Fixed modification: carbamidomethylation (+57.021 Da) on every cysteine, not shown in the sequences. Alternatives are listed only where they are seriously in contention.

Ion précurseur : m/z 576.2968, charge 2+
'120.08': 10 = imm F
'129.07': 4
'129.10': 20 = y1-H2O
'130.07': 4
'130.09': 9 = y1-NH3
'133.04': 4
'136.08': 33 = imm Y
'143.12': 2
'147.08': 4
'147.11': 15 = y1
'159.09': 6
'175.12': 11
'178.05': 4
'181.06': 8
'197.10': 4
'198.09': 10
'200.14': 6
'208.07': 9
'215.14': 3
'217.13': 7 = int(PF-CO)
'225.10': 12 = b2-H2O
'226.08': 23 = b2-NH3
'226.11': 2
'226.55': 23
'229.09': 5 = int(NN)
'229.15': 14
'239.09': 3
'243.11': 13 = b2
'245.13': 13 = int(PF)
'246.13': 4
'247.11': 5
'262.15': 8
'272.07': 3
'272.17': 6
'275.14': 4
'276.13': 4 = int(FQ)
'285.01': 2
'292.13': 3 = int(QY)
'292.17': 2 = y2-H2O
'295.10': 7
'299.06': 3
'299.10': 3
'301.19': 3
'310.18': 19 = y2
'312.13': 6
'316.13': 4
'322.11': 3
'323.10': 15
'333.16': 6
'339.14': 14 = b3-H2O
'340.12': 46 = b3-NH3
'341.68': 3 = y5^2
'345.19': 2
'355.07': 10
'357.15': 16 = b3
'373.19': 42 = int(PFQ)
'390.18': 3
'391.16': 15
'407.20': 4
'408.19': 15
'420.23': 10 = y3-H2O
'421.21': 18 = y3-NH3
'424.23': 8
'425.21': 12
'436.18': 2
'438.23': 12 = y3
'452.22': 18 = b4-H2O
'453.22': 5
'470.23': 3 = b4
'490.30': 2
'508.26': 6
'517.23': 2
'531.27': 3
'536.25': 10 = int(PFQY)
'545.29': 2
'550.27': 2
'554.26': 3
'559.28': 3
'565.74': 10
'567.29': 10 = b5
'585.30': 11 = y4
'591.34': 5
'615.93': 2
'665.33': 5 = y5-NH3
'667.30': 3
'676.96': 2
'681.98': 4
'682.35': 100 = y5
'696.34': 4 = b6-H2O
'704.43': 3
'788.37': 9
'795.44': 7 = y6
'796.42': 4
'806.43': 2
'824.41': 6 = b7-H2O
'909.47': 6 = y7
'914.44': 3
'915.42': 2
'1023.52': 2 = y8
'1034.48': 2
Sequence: QNNIPFQYK
Reliability: firm, 99%
Alternatives: none
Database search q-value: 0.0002
Source protein: M42 family peptidase (CBS1_04250, A0ABX5QRI4)
Position in protein: 270-278
Measured neutral mass: 1150.579 Da

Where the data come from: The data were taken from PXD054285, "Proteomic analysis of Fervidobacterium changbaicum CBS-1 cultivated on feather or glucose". The origin of the sample is Fervidobacterium changbaicum. Experimental condition: strain: CBS-1; genome: CP026721. Proteins were proteolysed with trypsin. Mass spectrometer used: Orbitrap Exploris 480.